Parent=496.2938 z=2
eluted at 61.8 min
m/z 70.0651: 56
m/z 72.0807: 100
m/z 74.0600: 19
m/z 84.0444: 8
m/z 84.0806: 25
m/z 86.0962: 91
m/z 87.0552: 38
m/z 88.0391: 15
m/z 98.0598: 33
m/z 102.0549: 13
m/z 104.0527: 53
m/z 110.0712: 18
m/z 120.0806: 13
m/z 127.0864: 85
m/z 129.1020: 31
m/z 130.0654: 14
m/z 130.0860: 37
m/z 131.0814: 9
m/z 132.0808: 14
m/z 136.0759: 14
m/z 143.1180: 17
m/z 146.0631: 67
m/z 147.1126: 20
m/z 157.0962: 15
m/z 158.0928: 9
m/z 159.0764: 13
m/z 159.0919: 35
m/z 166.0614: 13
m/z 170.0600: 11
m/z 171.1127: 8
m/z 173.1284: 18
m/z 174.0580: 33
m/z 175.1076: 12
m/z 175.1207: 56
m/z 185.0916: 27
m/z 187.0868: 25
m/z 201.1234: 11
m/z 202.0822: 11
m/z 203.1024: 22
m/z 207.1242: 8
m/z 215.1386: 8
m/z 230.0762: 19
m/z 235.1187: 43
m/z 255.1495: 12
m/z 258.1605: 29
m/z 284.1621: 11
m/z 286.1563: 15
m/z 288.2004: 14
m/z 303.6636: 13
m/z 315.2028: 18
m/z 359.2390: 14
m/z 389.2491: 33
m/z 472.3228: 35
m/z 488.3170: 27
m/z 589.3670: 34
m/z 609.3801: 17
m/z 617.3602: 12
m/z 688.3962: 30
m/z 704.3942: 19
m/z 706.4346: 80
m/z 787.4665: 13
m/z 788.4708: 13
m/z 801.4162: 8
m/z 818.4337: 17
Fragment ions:
* 175.1207 = y1 +R
* 288.2004 = y2 +L
* 359.2390 = y3 +A
* 472.3228 = y4 +L
* 609.3801 = y5 +H
* 706.4346 = y6 +P
* 286.1563 = b2 +VW
* 704.3942 = b6
* 158.0928 = y1-NH3
* 258.1605 = a2
* 70.0651 = P immonium
* 72.0807 = V immonium
* 86.0962 = L/I immonium
* 110.0712 = H immonium
* 159.0919 = W immonium
Best match: VWPHLALR, 98%
Mods: none
Molecular formula: C48H74N14O9
Error: -3.3 ppm
Explained intensity: 36%
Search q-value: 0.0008
Taxon: Homo sapiens
Order not shown by the fragments: V1-W2

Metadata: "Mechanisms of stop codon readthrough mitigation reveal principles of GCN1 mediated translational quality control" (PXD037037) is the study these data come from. The study covers Caenorhabditis elegans and Homo sapiens. Enzymatic digestion was performed using trypsin. Mass spectrometer: Q Exactive HF. Fragmentation method: HCD.